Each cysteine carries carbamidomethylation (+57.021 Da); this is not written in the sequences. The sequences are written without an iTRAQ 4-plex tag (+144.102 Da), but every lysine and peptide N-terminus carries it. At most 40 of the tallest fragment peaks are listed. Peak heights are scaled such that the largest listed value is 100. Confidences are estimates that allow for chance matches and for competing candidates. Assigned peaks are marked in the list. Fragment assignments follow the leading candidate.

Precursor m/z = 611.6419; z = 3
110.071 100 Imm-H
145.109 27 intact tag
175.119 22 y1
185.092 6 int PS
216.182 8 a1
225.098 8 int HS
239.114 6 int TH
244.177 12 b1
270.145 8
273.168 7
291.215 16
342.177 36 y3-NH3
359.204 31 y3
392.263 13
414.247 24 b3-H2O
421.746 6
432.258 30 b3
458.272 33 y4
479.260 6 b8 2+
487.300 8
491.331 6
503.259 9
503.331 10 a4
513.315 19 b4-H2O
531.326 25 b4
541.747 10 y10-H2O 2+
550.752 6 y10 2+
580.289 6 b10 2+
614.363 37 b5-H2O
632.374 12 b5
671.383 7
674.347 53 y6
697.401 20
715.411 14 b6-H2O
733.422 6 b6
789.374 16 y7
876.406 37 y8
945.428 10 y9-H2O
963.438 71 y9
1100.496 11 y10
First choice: VSTVTTHSSDSEVPSR (99%)
Modified residues: only the fixed ones
Molecular formula: C72[13C]3H125N22[15N]O30
Precursor error: +0.3 ppm
Taxon: Mus musculus

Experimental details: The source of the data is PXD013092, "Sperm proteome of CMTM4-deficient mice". Organism(s): Mus musculus. Sample conditions: material: sperm; itraq mix: Cmtm4 knockout and wild type. The protein sample was treated with trypsin for digestion. MS instrument: Q Exactive.